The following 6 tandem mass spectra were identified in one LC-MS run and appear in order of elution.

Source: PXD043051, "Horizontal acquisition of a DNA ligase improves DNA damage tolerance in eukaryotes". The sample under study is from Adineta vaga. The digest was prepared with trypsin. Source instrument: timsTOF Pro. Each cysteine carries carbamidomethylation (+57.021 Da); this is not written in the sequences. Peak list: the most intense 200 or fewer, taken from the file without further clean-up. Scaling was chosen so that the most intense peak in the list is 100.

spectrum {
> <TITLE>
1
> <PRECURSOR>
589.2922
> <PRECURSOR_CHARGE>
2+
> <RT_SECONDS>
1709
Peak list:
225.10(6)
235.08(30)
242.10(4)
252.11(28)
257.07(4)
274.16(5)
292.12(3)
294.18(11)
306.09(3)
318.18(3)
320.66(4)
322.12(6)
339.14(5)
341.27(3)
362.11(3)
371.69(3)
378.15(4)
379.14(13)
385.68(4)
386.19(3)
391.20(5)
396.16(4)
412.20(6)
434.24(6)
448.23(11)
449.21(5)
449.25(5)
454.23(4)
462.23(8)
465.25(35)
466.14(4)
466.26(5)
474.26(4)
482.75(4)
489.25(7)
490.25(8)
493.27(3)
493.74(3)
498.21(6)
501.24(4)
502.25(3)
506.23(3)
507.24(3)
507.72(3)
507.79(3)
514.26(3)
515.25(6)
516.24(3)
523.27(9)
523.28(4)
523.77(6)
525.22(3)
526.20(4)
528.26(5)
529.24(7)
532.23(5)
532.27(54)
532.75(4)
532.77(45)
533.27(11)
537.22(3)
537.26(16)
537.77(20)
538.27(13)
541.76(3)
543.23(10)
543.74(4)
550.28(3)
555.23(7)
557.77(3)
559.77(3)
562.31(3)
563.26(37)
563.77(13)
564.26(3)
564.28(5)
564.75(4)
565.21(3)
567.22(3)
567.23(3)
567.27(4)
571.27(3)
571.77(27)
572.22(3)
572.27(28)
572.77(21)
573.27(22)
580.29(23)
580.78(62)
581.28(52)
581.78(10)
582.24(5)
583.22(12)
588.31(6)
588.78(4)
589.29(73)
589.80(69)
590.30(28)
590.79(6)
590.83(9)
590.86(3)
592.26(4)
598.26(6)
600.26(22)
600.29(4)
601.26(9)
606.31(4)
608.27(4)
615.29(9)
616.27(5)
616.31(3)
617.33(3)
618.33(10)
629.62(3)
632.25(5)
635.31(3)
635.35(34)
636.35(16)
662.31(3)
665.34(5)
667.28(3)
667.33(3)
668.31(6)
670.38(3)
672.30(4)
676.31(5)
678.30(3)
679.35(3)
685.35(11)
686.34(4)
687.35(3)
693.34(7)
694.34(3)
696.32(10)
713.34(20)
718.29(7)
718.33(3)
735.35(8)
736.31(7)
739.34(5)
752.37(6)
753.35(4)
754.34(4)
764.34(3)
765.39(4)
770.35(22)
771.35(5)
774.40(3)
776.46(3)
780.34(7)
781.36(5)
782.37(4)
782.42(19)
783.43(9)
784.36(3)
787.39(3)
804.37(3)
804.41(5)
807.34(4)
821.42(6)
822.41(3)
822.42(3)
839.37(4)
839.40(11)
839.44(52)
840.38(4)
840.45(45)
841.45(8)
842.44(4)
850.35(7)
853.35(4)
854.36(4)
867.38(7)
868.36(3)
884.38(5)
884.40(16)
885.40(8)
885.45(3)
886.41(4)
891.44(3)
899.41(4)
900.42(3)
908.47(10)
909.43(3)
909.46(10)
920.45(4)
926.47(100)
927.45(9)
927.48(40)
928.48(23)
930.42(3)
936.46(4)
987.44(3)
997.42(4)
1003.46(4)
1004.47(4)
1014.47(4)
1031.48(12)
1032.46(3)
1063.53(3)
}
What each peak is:
- 294.18: y(2) +FK
- 465.25: y(4) +GN
- 635.35: y(6) +GI
- 318.18: y(6)++
- 782.42: y(7) +F
- 839.44: y(8) +G
- 926.47: y(9) +S
- 1063.53: y(10) +H
- 532.27: y(10)++
- 252.11: b(2) +NH
- 339.14: b(3) +S
- 396.16: b(4) +G
- 543.23: b(5) +F
- 600.26: b(6) +G
- 713.34: b(7) +I
- 770.35: b(8) +G
- 385.68: b(8)++
- 884.40: b(9) +N
- 1031.48: b(10) +F
- 516.24: b(10)++
- 391.20: y(3)-NH3
- 448.23: y(4)-NH3
- 618.33: y(6)-NH3
- 765.39: y(7)-NH3
- 822.41: y(8)-NH3
- 908.47: y(9)-H2O
- 909.46: y(9)-NH3
- 523.27: y(10)-H2O++
- 235.08: b(2)-NH3
- 322.12: b(3)-NH3
- 378.15: b(4)-H2O
- 379.14: b(4)-NH3
- 525.22: b(5)-H2O
- 526.20: b(5)-NH3
- 582.24: b(6)-H2O
- 583.22: b(6)-NH3
- 292.12: b(6)-NH3++
- 696.32: b(7)-NH3
- 867.38: b(9)-NH3
- 507.72: b(10)-NH3++
- 685.35: a(7)
- 580.29: p-H2O++
- 580.78: p-NH3++
- 589.29: p++
- 225.10: internal HS
- 523.77: y(10)-H2O++ isotope
- 532.77: y(10)++ isotope
- 533.27: y(10)++ 2nd isotope
- 581.28: p-NH3++ isotope
- 581.78: p-NH3++ 2nd isotope
- 589.80: p++ isotope
- 590.30: p++ 2nd isotope
- 590.79: p++ 3rd isotope
- 601.26: b(6) isotope
- 636.35: y(6) isotope
- 686.34: a(7) isotope
- 771.35: b(8) isotope
- 783.43: y(7) isotope
- 840.45: y(8) isotope
- 841.45: y(8) 2nd isotope
- 927.48: y(9) isotope
- 928.48: y(9) 2nd isotope
Shortlist:
#1 NHSGFGIGNFK, almost certain
Modified residues: none; Theoretical neutral mass: 1176.5676 Da; Explained intensity: 61%; Cleavages seen: 10 of 10; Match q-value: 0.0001; Observed mass: 1176.570 Da

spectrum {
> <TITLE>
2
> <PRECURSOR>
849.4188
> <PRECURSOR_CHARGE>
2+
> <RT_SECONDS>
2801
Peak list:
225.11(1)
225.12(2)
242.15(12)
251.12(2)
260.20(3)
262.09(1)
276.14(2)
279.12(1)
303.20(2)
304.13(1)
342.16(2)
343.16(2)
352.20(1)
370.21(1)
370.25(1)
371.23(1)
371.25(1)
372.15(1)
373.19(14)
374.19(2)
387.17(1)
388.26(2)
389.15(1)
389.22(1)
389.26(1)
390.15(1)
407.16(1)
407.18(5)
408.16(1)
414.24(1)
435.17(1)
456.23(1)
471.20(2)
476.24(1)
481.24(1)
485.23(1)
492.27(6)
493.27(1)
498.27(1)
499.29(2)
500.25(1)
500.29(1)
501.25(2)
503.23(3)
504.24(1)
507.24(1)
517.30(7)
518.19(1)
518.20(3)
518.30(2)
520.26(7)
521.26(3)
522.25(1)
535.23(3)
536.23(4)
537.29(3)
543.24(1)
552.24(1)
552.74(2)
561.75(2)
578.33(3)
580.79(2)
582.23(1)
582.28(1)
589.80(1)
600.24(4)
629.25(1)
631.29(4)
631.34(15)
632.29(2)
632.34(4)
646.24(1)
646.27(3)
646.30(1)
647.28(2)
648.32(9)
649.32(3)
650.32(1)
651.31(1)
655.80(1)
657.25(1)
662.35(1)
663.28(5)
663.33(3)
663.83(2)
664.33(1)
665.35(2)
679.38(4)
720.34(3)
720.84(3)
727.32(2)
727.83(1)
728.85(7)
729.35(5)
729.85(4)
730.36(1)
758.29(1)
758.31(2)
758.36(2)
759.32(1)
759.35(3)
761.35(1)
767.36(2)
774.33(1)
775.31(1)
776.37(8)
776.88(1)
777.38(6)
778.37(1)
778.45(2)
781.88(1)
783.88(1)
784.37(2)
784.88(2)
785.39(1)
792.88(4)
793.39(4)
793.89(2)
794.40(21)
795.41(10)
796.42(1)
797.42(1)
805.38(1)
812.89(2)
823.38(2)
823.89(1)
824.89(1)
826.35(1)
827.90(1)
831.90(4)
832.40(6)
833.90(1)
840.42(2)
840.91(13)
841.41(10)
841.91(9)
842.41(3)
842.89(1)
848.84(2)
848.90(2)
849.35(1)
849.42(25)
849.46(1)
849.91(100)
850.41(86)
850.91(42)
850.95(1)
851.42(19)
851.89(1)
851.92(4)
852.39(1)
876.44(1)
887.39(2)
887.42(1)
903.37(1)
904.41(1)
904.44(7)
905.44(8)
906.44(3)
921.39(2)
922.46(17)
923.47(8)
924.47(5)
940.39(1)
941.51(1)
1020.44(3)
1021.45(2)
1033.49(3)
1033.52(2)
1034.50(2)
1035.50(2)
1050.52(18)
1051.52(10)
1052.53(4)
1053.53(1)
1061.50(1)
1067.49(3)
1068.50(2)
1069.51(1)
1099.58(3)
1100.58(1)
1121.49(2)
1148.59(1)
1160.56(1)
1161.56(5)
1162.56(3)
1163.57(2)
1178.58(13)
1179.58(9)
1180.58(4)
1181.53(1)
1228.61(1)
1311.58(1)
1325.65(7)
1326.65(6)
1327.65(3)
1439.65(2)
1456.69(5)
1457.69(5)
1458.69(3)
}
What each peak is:
- 260.20: y(2) +IK
- 388.26: y(3) +Q
- 517.30: y(4) +E
- 631.34: y(5) +N
- 794.40: y(6) +Y
- 922.46: y(7) +Q
- 1050.52: y(8) +Q
- 1178.58: y(9) +Q
- 589.80: y(9)++
- 1325.65: y(10) +F
- 663.33: y(10)++
- 1456.69: y(11) +M
- 728.85: y(11)++
- 792.88: y(12)++ +Q
- 242.15: b(2) +LQ
- 373.19: b(3) +M
- 520.26: b(4) +F
- 648.32: b(5) +Q
- 776.37: b(6) +Q
- 904.44: b(7) +Q
- 1067.49: b(8) +Y
- 370.25: y(3)-H2O
- 371.23: y(3)-NH3
- 499.29: y(4)-H2O
- 905.44: y(7)-NH3
- 1033.49: y(8)-NH3
- 1160.56: y(9)-H2O
- 1161.56: y(9)-NH3
- 580.79: y(9)-H2O++
- 1439.65: y(11)-NH3
- 720.34: y(11)-NH3++
- 783.88: y(12)-H2O++
- 784.37: y(12)-NH3++
- 225.12: b(2)-NH3
- 503.23: b(4)-NH3
- 631.29: b(5)-NH3
- 758.36: b(6)-H2O
- 759.35: b(6)-NH3
- 887.42: b(7)-NH3
- 492.27: a(4)
- 876.44: a(7)
- 840.42: p-H2O++
- 840.91: p-NH3++
- 849.42: p++
- 251.12: internal MF-CO
- 276.14: internal FQ
- 279.12: internal MF
- 372.15: internal NEQ
- 407.16: internal YNE
- 407.18: internal QMF
- 535.23: internal QMFQ
- 374.19: b(3) isotope
- 389.26: y(3) isotope
- 493.27: a(4) isotope
- 518.30: y(4) isotope
- 521.26: b(4) isotope
- 632.29: b(5)-NH3 isotope
- 632.34: y(5) isotope
- 649.32: b(5) isotope
- 663.83: y(10)++ isotope
- 664.33: y(10)++ 2nd isotope
- 720.84: y(11)-NH3++ isotope
- 729.35: y(11)++ isotope
- 729.85: y(11)++ 2nd isotope
- 730.36: y(11)++ 3rd isotope
- 777.38: b(6) isotope
- 795.41: y(6) isotope
- 796.42: y(6) 2nd isotope
- 797.42: y(6) 3rd isotope
- 841.41: p-NH3++ isotope
- 841.91: p-NH3++ 2nd isotope
- 842.41: p-NH3++ 3rd isotope
- 906.44: y(7)-NH3 isotope
- 923.47: y(7) isotope
- 924.47: y(7) 2nd isotope
- 1034.50: y(8)-NH3 isotope
- 1035.50: y(8)-NH3 2nd isotope
- 1051.52: y(8) isotope
- 1052.53: y(8) 2nd isotope
- 1053.53: y(8) 3rd isotope
- 1068.50: b(8) isotope
- 1069.51: b(8) 2nd isotope
- 1162.56: y(9)-NH3 isotope
- 1163.57: y(9)-NH3 2nd isotope
- 1179.58: y(9) isotope
- 1180.58: y(9) 2nd isotope
- 1326.65: y(10) isotope
- 1327.65: y(10) 2nd isotope
- 1457.69: y(11) isotope
- 1458.69: y(11) 2nd isotope
Shortlist:
#1 LQMFQQQYNEQIK, almost certain
Modified residues: none; Theoretical neutral mass: 1696.8243 Da; Explained intensity: 51%; Cleavages seen: 11 of 12; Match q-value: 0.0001; Observed mass: 1696.823 Da
Probably co-isolated: HGFEEGTYVTFQGVK/2 at m/z 849.92, with y(3) 303.20, b(3) 342.16, b(4) 471.20, y(5) 578.33, b(5) 600.24, y(6) 679.38, b(7) 758.31, y(7) 778.45, y(8) 941.51, b(9) 1020.44, y(10) 1099.58, b(10) 1121.49

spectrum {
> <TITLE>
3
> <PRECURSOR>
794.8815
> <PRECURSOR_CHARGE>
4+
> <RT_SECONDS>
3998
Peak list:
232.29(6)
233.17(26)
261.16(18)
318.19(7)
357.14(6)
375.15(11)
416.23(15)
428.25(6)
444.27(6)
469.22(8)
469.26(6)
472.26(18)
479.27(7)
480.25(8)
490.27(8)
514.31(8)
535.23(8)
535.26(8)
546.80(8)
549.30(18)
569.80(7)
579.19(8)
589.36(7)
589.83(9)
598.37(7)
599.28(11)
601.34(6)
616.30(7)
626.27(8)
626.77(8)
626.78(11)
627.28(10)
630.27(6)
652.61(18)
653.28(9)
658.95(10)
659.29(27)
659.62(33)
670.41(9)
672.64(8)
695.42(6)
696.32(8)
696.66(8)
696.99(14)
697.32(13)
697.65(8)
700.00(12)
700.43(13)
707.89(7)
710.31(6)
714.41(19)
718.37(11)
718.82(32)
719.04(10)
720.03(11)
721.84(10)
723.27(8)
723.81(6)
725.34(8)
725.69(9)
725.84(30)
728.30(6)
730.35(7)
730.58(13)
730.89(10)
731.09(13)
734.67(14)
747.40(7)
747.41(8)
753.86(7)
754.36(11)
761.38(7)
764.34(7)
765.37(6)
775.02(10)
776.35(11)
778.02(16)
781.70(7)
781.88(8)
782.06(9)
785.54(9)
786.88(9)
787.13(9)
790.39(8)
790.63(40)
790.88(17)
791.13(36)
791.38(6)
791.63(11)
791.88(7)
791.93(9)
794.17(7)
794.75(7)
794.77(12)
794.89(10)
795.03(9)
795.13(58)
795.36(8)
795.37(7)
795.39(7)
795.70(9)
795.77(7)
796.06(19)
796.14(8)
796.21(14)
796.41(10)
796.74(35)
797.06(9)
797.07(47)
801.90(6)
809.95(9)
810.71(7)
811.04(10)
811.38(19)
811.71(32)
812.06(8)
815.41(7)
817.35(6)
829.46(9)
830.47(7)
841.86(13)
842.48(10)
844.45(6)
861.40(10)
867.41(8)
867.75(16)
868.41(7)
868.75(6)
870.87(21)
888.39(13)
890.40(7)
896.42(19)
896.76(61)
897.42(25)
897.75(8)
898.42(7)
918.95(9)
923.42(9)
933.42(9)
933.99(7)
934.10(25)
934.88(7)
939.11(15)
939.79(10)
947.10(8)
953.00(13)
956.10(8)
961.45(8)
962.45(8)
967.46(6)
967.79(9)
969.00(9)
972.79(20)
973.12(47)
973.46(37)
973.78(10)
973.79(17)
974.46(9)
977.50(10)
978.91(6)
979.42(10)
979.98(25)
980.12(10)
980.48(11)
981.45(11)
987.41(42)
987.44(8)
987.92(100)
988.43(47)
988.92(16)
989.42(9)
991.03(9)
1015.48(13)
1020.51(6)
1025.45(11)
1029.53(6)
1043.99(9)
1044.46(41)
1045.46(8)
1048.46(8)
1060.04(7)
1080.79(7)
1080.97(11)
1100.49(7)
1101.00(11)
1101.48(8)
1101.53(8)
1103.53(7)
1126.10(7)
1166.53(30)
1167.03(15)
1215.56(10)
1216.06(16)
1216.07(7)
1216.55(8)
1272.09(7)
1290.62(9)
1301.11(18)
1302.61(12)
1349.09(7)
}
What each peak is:
- 888.39: y(7)
- 1025.45: y(8) +H
- 626.27: y(10)++ +PE
- 718.82: y(13)++ +GAG
- 841.86: y(15)++ +MD
- 987.41: y(18)++ +PHG
- 696.32: y(19)+++ +L
- 1100.49: y(20)++ +L
- 1215.56: y(22)++ +VM
- 810.71: y(22)+++
- 1272.09: y(23)++ +I
- 867.41: y(24)+++ +G
- 896.42: y(25)+++ +S
- 939.11: y(26)+++ +Q
- 972.79: y(27)+++ +T
- 261.16: b(2) +FL
- 490.27: b(4) +TQ
- 747.40: b(7) +SGI
- 977.50: b(9) +VM
- 710.31: y(13)-NH3++
- 978.91: y(18)-NH3++
- 472.26: b(4)-H2O
- 616.30: b(6)-H2O
- 829.46: b(8)-NH3
- 233.17: a(2)
- 790.39: p-H2O++++
- 790.63: p-NH3++++
- 626.77: y(10)++ isotope
- 627.28: y(10)++ 2nd isotope
- 696.66: y(19)+++ isotope
- 696.99: y(19)+++ 2nd isotope
- 697.32: y(19)+++ 3rd isotope
- 790.88: p-NH3++++ isotope
- 791.13: p-NH3++++ 2nd isotope
- 791.38: p-NH3++++ 3rd isotope
- 811.04: y(22)+++ isotope
- 811.38: y(22)+++ 2nd isotope
- 811.71: y(22)+++ 3rd isotope
- 830.47: b(8)-NH3 isotope
- 867.75: y(24)+++ isotope
- 973.12: y(27)+++ isotope
- 973.46: y(27)+++ 2nd isotope
- 973.79: y(27)+++ 3rd isotope
- 979.42: y(18)-NH3++ isotope
- 1101.00: y(20)++ isotope
- 1216.06: y(22)++ isotope
- 1216.55: y(22)++ 2nd isotope
Shortlist:
#1 FLTQSGIVMLLPHGMDGAGPEHSSCHIER, highly likely
Modified residues: only the fixed ones; Theoretical neutral mass: 3175.5001 Da; Explained intensity: 28%; Cleavages seen: 14 of 28; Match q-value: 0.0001; Observed mass: 3175.497 Da

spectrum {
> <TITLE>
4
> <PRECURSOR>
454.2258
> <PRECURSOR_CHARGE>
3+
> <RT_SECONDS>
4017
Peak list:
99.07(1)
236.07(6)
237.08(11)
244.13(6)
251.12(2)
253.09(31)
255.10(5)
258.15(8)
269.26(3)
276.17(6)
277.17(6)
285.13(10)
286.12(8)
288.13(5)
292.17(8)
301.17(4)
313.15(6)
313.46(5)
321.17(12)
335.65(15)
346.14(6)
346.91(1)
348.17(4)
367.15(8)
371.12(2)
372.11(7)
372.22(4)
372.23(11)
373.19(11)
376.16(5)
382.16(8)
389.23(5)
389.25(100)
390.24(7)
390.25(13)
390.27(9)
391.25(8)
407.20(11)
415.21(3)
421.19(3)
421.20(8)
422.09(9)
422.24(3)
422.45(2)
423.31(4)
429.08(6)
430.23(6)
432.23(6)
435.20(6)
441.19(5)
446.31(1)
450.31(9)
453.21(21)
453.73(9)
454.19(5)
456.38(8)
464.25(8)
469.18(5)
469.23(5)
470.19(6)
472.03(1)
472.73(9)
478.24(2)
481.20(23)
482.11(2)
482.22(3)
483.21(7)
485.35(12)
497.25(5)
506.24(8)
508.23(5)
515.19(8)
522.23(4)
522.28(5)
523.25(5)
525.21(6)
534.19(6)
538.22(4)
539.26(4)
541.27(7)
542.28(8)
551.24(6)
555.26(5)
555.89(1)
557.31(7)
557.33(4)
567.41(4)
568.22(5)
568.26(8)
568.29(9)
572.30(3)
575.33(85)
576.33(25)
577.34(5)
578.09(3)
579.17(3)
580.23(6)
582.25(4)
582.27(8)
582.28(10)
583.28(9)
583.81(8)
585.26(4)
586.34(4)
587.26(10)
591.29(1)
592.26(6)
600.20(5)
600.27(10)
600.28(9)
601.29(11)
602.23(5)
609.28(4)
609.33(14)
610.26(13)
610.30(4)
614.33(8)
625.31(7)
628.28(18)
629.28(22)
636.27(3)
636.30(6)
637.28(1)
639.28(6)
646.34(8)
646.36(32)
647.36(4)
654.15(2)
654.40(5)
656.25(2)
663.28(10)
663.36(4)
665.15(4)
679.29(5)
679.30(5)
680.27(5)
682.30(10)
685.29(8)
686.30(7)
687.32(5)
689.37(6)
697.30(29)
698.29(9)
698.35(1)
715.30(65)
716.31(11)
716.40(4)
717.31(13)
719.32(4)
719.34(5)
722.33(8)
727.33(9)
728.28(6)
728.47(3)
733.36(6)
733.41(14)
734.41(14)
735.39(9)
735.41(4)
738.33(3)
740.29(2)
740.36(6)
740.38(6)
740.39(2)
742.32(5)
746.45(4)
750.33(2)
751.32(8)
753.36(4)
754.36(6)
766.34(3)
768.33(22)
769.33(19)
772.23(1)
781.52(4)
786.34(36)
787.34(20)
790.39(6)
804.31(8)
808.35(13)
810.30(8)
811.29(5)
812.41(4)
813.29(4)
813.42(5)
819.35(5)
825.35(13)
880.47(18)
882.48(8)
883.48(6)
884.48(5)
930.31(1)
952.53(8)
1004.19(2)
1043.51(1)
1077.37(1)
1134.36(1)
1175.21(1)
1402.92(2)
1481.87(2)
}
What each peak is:
- 276.17: y(2) +TR
- 389.25: y(3) +L
- 575.33: y(4) +W
- 646.36: y(5) +A
- 733.41: y(6) +S
- 880.47: y(7) +F
- 481.20: b(4)
- 628.28: b(5) +F
- 715.30: b(6) +S
- 786.34: b(7) +A
- 258.15: y(2)-H2O
- 372.23: y(3)-NH3
- 557.31: y(4)-H2O
- 432.23: y(7)-NH3++
- 614.33: y(10)-H2O++
- 610.26: b(5)-H2O
- 697.30: b(6)-H2O
- 768.33: b(7)-H2O
- 453.21: a(4)
- 253.09: internal DH
- 285.13: internal HF
- 390.25: y(3) isotope
- 391.25: y(3) 2nd isotope
- 576.33: y(4) isotope
- 698.29: b(6)-H2O isotope
- 716.31: b(6) isotope
- 769.33: b(7)-H2O isotope
- 787.34: b(7) isotope
Shortlist:
#1 DLDHFSAWLTR, almost certain
Modified residues: none; Theoretical neutral mass: 1359.6571 Da; Explained intensity: 40%; Cleavages seen: 6 of 10; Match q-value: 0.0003; Observed mass: 1359.656 Da

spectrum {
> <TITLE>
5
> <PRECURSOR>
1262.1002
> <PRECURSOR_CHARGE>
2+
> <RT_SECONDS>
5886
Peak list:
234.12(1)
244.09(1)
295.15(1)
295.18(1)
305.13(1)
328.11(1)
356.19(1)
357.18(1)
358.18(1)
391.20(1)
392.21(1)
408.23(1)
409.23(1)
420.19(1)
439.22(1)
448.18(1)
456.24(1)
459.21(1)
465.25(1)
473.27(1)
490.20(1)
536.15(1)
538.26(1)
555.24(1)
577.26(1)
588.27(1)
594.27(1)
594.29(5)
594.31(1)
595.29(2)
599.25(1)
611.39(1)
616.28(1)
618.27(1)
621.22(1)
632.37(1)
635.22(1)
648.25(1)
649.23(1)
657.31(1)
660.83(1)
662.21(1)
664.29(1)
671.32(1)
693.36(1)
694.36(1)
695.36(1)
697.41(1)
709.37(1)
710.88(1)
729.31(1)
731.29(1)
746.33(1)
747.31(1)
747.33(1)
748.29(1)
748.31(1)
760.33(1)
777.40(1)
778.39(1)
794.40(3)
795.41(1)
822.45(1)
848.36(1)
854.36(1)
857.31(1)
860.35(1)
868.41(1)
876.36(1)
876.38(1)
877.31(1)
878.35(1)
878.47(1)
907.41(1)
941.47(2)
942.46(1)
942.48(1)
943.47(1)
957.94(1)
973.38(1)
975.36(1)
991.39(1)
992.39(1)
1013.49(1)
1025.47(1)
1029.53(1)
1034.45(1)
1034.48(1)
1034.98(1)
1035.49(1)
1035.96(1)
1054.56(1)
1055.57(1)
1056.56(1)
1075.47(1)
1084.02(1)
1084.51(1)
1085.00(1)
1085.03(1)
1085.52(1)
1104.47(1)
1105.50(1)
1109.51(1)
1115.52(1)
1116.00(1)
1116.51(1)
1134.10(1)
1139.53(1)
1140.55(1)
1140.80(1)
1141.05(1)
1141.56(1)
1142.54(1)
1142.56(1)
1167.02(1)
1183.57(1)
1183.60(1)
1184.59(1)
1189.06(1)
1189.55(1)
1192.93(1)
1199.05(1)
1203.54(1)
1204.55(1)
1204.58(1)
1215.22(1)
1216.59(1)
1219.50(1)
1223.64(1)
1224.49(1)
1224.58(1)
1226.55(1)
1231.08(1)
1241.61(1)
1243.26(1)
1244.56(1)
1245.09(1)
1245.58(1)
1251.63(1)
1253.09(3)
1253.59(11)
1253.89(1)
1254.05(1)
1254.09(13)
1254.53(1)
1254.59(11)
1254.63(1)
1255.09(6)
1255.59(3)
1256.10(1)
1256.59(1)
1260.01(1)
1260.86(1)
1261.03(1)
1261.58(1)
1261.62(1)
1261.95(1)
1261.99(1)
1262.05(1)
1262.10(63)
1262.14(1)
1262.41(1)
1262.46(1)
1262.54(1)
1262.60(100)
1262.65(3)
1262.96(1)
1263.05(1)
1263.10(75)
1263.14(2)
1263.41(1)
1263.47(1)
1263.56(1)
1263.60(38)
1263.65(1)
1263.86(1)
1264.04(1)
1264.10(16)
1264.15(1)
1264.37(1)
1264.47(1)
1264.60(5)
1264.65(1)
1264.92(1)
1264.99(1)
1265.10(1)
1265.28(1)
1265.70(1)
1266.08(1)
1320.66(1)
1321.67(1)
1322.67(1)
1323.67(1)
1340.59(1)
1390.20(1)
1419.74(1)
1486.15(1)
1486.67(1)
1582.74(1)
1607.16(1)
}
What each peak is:
- 408.23: y(3) +NFK
- 594.29: y(5) +GE
- 693.36: y(6) +V
- 794.40: y(7) +T
- 941.47: y(8) +F
- 1084.02: y(18)++
- 1140.55: y(19)++ +I
- 244.09: b(2) +QD
- 357.18: b(3) +I
- 1582.74: b(13)
- 1115.52: b(19)++
- 1189.06: b(20)++ +F
- 391.20: y(3)-NH3
- 577.26: y(5)-NH3
- 907.41: b(15)-NH3++
- 1253.09: p-H2O++
- 1253.59: p-NH3++
- 1262.10: p++
- 536.15: internal CMED
- 409.23: y(3) isotope
- 595.29: y(5) isotope
- 694.36: y(6) isotope
- 795.41: y(7) isotope
- 942.48: y(8) isotope
- 1189.55: b(20)++ isotope
- 1254.09: p-NH3++ isotope
- 1254.59: p-NH3++ 2nd isotope
- 1255.09: p-NH3++ 3rd isotope
Shortlist:
#1 QDIICMEDLVHEVFTVGENFK, highly likely
Modified residues: only the fixed ones; Theoretical neutral mass: 2522.1821 Da; Explained intensity: 30%; Cleavages seen: 9 of 20; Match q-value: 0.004; Observed mass: 2522.186 Da

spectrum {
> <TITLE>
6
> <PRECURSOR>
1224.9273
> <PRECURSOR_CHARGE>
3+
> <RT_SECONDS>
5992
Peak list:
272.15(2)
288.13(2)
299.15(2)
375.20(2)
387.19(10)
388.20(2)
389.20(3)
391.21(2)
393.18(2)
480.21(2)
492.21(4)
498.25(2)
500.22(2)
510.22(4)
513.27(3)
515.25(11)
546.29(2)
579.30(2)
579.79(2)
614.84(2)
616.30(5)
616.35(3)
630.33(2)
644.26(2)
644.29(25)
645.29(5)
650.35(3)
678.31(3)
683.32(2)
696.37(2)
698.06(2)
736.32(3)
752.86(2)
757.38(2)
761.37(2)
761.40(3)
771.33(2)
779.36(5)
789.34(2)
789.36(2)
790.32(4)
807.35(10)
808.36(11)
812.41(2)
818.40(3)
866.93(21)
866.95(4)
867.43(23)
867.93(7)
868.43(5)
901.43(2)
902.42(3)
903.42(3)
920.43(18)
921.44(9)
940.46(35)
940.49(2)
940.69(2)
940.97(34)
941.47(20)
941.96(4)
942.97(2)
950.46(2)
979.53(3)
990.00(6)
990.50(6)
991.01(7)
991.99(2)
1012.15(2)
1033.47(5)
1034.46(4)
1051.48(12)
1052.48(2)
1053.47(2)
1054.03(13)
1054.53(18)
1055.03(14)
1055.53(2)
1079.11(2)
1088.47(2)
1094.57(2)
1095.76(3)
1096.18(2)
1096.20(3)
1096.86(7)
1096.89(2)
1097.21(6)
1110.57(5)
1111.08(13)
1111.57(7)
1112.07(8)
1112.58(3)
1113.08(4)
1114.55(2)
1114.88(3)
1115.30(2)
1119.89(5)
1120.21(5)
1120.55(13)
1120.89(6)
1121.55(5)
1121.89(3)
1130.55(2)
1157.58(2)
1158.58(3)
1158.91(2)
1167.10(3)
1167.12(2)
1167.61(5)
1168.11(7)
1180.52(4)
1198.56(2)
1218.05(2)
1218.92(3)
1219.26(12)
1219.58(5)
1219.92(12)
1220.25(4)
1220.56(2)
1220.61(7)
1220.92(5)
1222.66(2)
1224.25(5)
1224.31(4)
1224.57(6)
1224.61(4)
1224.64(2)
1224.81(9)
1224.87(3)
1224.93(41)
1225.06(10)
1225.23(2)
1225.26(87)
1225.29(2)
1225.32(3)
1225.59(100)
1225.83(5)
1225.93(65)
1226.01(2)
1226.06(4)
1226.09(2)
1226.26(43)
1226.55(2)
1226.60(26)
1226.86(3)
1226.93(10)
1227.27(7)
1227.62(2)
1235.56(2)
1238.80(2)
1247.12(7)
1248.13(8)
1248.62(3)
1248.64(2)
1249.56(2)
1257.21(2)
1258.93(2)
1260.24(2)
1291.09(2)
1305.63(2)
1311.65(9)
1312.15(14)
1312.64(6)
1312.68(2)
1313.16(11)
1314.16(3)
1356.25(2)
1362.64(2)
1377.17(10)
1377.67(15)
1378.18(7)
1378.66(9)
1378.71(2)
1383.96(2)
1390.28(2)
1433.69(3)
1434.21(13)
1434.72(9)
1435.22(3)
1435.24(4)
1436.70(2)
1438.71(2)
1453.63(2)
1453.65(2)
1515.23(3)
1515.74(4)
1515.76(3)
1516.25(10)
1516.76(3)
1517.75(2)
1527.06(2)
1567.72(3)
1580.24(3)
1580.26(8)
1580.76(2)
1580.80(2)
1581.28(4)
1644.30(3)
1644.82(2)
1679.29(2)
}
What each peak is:
- 650.35: y(5)
- 614.84: y(10)++
- 696.37: y(11)++ +Y
- 818.40: y(13)++ +DE
- 866.93: y(14)++ +P
- 940.46: y(15)++ +F
- 990.00: y(16)++ +V
- 1054.03: y(17)++ +Q
- 1110.57: y(18)++ +I
- 1167.12: y(19)++ +I
- 1247.12: y(20)++ +C
- 1311.65: y(21)++ +E
- 1051.48: b(9)
- 1180.52: b(10) +E
- 1453.63: b(12) +CI
- 1033.47: b(9)-H2O
- 1034.46: b(9)-NH3
- 1218.92: p-H2O+++
- 1219.26: p-NH3+++
- 1224.93: p+++
- 375.20: internal QVF
- 492.21: internal AQEY
- 867.43: y(14)++ isotope
- 867.93: y(14)++ 2nd isotope
- 868.43: y(14)++ 3rd isotope
- 940.97: y(15)++ isotope
- 941.47: y(15)++ 2nd isotope
- 990.50: y(16)++ isotope
- 991.01: y(16)++ 2nd isotope
- 1052.48: b(9) isotope
- 1054.53: y(17)++ isotope
- 1055.03: y(17)++ 2nd isotope
- 1055.53: y(17)++ 3rd isotope
- 1111.08: y(18)++ isotope
- 1167.61: y(19)++ isotope
- 1168.11: y(19)++ 2nd isotope
- 1225.26: p+++ isotope
- 1225.59: p+++ 2nd isotope
- 1225.93: p+++ 3rd isotope
- 1312.15: y(21)++ isotope
- 1312.64: y(21)++ 2nd isotope
- 1313.16: y(21)++ 3rd isotope
Shortlist:
#1 DAIAQEYLM[Oxidation]ECIIQVFPDEYHLNTLNEFLK, highly likely
Modified residues: oxidation on M9; Theoretical neutral mass: 3671.7528 Da; Explained intensity: 48%; Cleavages seen: 12 of 29; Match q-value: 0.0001; Observed mass: 3671.760 Da